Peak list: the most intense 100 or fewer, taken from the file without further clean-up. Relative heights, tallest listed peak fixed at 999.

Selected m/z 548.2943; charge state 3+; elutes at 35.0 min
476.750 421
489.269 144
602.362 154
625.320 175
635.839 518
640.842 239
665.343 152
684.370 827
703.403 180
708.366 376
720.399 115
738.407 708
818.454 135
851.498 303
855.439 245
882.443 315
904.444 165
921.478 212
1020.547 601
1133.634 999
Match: FQPHLVW[+31.9898]TLDQVK
Confidence in the match: probable
Could also be: -
Chemical formula: C77H115N19O21 | Intensity explained: 57% | Observed mass: 1641.861 Da
Marked peaks:
y4+: 489.27
y5+: 602.36
y10++: 635.84
int(PHLVW[+31.9898]): 665.34
y11++: 684.37
y6+: 703.40
y7-NH3+: 904.44
y7+: 921.48
y8+: 1020.55
y9+: 1133.63

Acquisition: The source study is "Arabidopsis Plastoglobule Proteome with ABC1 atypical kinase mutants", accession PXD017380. Species: Arabidopsis thaliana. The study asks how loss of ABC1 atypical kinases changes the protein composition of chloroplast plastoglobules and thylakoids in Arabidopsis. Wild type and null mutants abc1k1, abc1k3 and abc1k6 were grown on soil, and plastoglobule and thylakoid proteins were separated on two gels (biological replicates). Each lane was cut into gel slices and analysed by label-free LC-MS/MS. Recorded for this sample: strain: Col-0; time: 2.5 weeks growth; medium: soil, 16 hour photoperiod. Cleavage enzyme: trypsin. MS used: Q Exactive.